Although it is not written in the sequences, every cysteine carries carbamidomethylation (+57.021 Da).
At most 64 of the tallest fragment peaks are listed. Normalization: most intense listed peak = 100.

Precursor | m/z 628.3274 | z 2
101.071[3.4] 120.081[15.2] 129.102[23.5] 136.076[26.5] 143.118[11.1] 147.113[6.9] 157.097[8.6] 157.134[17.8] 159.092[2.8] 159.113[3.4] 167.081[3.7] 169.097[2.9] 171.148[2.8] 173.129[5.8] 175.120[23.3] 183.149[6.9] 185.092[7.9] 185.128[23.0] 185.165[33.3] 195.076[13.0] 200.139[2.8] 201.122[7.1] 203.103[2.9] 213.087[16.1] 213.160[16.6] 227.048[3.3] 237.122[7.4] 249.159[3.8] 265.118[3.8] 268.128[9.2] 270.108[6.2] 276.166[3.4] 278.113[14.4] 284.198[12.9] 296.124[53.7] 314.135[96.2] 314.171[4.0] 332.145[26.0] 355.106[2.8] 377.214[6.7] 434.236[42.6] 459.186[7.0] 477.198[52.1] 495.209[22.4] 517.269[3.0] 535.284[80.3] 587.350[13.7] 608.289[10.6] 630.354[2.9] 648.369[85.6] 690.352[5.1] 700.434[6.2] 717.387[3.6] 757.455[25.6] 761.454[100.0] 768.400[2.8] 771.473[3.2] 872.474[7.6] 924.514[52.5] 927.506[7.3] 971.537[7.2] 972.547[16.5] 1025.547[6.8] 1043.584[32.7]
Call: [Acetyl]-STTYLITGTTR [0.99]
Modified residues: acetylation on the N-terminus | Theoretical neutral mass: 1254.6456 Da | Precursor error: -4.2 ppm | Backbone bonds with an ion: 8 of 10 | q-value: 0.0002 | Protein: Aflatoxin biosynthesis ketoreductase nor-1 (BJF96_g191, A0A2J8D3Z2) | Residues the ladder does not order: S1-T3
Fragment matches: 136.076 immonium Y, 175.120 y1, 203.103 a2, 213.087 b2-H2O, 237.122 internal TY-CO, 265.118 internal TY, 276.166 y2, 314.135 b3-H2O, 332.145 b3, 377.214 y3, 434.236 y4, 477.198 b4-H2O, 495.209 b4, 517.269 y5-H2O, 535.284 y5, 608.289 b5, 630.354 y6-H2O, 648.369 y6, 761.454 y7, 924.514 y8

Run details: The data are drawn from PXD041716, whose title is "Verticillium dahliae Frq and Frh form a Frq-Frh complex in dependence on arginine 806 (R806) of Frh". Origin (species): Verticillium dahliae JR2. Protease for the digest: trypsin. The measurements were made on Q Exactive HF. Processing: isotope clusters collapsed and converted to charge 1; other peaks left as measured.